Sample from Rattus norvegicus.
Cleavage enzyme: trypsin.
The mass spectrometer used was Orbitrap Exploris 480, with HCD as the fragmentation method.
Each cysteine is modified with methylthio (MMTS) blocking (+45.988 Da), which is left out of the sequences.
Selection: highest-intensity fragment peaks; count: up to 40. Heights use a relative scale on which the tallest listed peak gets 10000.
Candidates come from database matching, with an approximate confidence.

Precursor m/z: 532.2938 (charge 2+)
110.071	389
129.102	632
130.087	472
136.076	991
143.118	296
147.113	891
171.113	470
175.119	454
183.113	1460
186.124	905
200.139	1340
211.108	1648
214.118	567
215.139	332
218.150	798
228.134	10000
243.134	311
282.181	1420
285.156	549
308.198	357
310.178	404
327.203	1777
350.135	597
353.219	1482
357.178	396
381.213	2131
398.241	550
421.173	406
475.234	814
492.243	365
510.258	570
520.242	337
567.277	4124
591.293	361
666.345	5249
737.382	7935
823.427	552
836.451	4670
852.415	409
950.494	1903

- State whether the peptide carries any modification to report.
  Negative.

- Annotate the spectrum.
  - y1-H2O, 129.102
- y1-NH3, 130.087
- imm Y, 136.076
- int. VA-CO, 143.118
- y1, 147.113
- int. VA, 171.113
- int. NV-CO, 186.124
- a2, 200.139
- b2-NH3, 211.108
- int. NV, 214.118
- y2, 218.150
- b2, 228.134
- int. NVA, 285.156
- b3-NH3, 310.178
- b3, 327.203
- int. GEY, 350.135
- int. AVGE, 357.178
- y3, 381.213
- b4, 398.241
- int. GEYA, 421.173
- y4-H2O, 492.243
- y4, 510.258
- y5, 567.277
- y6, 666.345
- y7, 737.382
- y8, 836.451
- y9, 950.494

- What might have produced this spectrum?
  LNVAVGEYAK [very strong, 99%]

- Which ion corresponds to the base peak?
  At m/z 228.134: b2, corresponding to the first 2 residues (LN), charge 1+.

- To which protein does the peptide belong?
  Isoamyl acetate-hydrolyzing esterase 1 homolog (Iah1, Q711G3), residues 155 to 164.

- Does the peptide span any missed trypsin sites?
  No, none.

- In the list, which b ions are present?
  b2, b3 and b4.